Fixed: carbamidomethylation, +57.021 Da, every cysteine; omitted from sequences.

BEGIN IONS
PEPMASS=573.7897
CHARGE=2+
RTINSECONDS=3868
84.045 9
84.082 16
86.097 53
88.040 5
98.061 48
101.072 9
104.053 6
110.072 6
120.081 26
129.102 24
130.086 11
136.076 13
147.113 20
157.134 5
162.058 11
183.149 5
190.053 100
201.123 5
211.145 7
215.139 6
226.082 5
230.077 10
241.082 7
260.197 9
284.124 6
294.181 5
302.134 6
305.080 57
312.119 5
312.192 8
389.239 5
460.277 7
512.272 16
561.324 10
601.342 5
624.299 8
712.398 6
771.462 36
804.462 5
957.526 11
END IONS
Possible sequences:
- (ac)-M(ox)DAPLTAELK, 99%
Elemental formula: C49H83N11O18S
Mass error: +0.9 ppm
Explained intensity: 76%
Neutral mass: 1145.565 Da
Order not fixed by the main ion series: P4-L5
Marked peaks: 84.05: E-H2O immonium | 84.08: K-NH3 immonium | 86.10: L/I immonium | 88.04: D immonium | 104.05: M immonium | 129.10: y1-H2O | 130.09: y1-NH3 | 147.11: y1 | 162.06: a1 | 183.15: internal-PL-CO | 190.05: b1 | 211.15: internal-PL | 215.14: internal-LT | 241.08: b2-CH4SO | 260.20: y2 | 284.12: internal-DAP | 294.18: internal-PLT-H2O | 302.13: internal-TAE | 305.08: b2 | 312.12: b3-CH4SO | 312.19: internal-PLT | 389.24: y3 | 460.28: y4 | 512.27: internal-PLTAE | 561.32: y5 | 771.46: y7 | 957.53: y9

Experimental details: Protein digestion was performed with trypsin. The instrument in this experiment was Q Exactive.